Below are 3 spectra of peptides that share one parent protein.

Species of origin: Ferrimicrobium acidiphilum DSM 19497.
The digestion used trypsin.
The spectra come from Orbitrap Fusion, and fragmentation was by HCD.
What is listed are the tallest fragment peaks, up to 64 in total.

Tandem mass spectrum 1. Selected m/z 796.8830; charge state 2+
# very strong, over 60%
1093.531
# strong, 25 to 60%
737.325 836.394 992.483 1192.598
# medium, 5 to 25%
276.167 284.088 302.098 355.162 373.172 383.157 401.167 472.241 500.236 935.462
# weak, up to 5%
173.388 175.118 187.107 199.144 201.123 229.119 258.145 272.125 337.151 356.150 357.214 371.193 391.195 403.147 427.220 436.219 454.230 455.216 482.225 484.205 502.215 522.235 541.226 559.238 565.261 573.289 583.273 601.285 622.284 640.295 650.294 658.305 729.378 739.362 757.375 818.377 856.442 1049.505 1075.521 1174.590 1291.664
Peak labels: y1 = 175.12 | y2 = 276.17 | y3 = 391.20 | y4 = 522.24 | y5 = 650.29 | y6 = 737.33 | y7 = 836.39 | y8 = 935.46 | y9 = 992.48 | y10 = 1093.53 | y11 = 1192.60 | y12 = 1291.66 | b3 = 302.10 | b4 = 401.17 | b5 = 500.24 | b6 = 601.29 | b7 = 658.31 | b8 = 757.38 | b9 = 856.44 | y7-H2O = 818.38 | y10-H2O = 1075.52 | y11-H2O = 1174.59 | b3-H2O = 284.09 | b4-H2O = 383.16 | b5-H2O = 482.23 | b6-H2O = 583.27 | b7-H2O = 640.30 | b8-H2O = 739.36 | a4 = 373.17 | a5 = 472.24 | a6 = 573.29 | a8 = 729.38 | internal-VS = 187.11 | internal-VV = 199.14 | internal-VT = 201.12 | internal-VTG = 258.15 | internal-GDV = 272.13 | internal-VVTG = 357.21 | internal-GDVV = 371.19
Likeliest peptide: EGDVVTGVVSQMDTR
Conf.: 99%
Lower-ranked matches: none close

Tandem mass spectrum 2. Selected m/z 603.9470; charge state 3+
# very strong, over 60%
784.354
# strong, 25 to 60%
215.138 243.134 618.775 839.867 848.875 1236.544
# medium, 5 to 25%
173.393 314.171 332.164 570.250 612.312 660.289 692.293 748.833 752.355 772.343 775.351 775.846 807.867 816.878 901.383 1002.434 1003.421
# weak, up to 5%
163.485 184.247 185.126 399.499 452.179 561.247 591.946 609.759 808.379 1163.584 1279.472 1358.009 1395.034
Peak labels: y5 = 612.31 | y6 = 772.34 | y7 = 901.38 | y8 = 1002.43 | y9^2 = 570.25 | y10 = 1236.54 | y10^2 = 618.78 | y11^2 = 692.29 | y12^2 = 748.83 | y13^2 = 784.35 | y14^2 = 848.88 | b2 = 243.13 | b3 = 314.17 | y9-H2O^2 = 561.25 | y13-CH4SO^2 = 752.36 | y13-H2O^2 = 775.35 | y13-NH3^2 = 775.85 | y14-CH4SO^2 = 816.88 | y14-H2O^2 = 839.87 | a2 = 215.14 | internal-AIM[Oxidation] = 332.16
Likeliest peptide: IEAIM[Oxidation]PHTEC[Carbamidomethyl]PPNER
Conf.: 99%
Lower-ranked matches: none close

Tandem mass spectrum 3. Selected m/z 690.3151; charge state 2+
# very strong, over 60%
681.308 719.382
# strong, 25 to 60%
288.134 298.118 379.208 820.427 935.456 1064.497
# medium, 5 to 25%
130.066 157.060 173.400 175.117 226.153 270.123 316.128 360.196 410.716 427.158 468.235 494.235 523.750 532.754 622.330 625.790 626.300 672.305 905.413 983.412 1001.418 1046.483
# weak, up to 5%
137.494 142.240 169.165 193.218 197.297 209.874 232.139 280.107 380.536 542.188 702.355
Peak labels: y1 = 175.12 | y2 = 232.14 | y3 = 379.21 | y4 = 494.24 | y5 = 622.33 | y6 = 719.38 | y6^2 = 360.20 | y7 = 820.43 | y7^2 = 410.72 | y8 = 935.46 | y8^2 = 468.24 | y9 = 1064.50 | y9^2 = 532.75 | y10^2 = 625.79 | b2 = 316.13 | b8 = 1001.42 | y6-NH3 = 702.36 | y9-H2O = 1046.48 | y9-H2O^2 = 523.75 | b2-H2O = 298.12 | b3-H2O = 427.16 | b4-H2O = 542.19 | b8-H2O = 983.41 | a2 = 288.13 | p-H2O^2 = 681.31 | internal-PK = 226.15
Likeliest peptide: EWEDTPKDFGR
Conf.: 99%
Lower-ranked matches: none close

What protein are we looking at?
Transcription termination/antitermination protein NusA (nusA, A0A0D8FWS4).

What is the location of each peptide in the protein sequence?
EWEDTPKDFGR (75-85), EGDVVTGVVSQMDTR (115-129), IEAIMPHTECPPNER (138-152).

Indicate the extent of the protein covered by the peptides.
Coverage 11% (41/387 residues).